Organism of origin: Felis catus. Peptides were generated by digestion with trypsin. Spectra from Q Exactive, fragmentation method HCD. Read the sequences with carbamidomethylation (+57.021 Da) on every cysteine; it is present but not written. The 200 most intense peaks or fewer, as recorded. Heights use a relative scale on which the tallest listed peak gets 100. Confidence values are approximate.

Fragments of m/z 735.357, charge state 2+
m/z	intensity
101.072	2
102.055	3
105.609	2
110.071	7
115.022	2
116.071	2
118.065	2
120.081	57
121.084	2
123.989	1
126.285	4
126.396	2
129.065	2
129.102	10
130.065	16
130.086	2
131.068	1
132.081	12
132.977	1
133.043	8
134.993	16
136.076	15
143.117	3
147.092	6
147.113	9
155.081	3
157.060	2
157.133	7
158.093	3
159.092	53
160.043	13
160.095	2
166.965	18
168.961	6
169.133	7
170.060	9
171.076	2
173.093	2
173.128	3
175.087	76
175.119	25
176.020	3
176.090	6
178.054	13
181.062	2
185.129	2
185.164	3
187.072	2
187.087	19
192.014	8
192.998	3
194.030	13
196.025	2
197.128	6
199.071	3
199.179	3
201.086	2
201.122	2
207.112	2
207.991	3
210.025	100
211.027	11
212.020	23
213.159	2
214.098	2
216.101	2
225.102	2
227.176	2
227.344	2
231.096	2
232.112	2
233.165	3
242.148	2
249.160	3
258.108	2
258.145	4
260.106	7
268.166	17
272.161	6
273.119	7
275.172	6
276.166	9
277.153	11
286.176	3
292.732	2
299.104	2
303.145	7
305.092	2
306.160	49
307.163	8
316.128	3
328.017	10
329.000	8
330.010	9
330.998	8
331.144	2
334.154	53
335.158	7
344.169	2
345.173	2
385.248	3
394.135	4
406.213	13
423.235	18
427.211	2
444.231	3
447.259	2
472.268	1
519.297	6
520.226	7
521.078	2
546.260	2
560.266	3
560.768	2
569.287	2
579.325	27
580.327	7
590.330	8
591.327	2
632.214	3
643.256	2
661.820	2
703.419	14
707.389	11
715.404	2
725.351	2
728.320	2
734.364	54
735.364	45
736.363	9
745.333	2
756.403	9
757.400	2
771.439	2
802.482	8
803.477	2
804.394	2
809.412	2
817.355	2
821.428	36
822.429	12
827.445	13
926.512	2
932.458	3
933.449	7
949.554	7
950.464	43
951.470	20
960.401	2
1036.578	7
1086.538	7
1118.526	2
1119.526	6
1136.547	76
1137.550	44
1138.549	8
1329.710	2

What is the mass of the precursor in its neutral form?
Neutral mass: 1468.699 Da; formula: (m/z − 1.00728) × 2.

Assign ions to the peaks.
1136.55 y9, 120.08 imm(F), 334.15 b2, 159.09 imm(W), 306.16 a2, 1137.55 y9 M+1, 950.46 y8, 821.43 y7, 579.33 y5, 175.12 y1, 951.47 y8 M+1, 423.24 y3, 406.21 y3-NH3, 822.43 y7 M+1, 707.39 y6, 276.17 y2, 307.16 a2 M+1, 1138.55 y9 M+2, 335.16 b2 M+1, 580.33 y5 M+1, 933.45 y8-NH3, 1119.53 y9-NH3, 316.13 internal-WE, 102.06 imm(E), 932.46 y8-H2O, 158.09 y1-NH3, 560.27 y9-NH3++, 121.08 imm(F) M+1, 804.39 y7-NH3, 160.10 imm(W) M+1, 560.77 y9-NH3++ M+1, 101.07 imm(Q), 661.82 y10++

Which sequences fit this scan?
FWWENQGVFTR (0.90)

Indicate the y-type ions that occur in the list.
y1, y2, y3, y5, y6, y7, y8, y9 and y10.

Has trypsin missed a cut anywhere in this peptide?
Missed sites: 0.

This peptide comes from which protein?
Myeloperoxidase (MPO, A0ABI7ZAM4), residues 653 to 663 (other genes whose proteins hold it: 1).

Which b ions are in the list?
b2.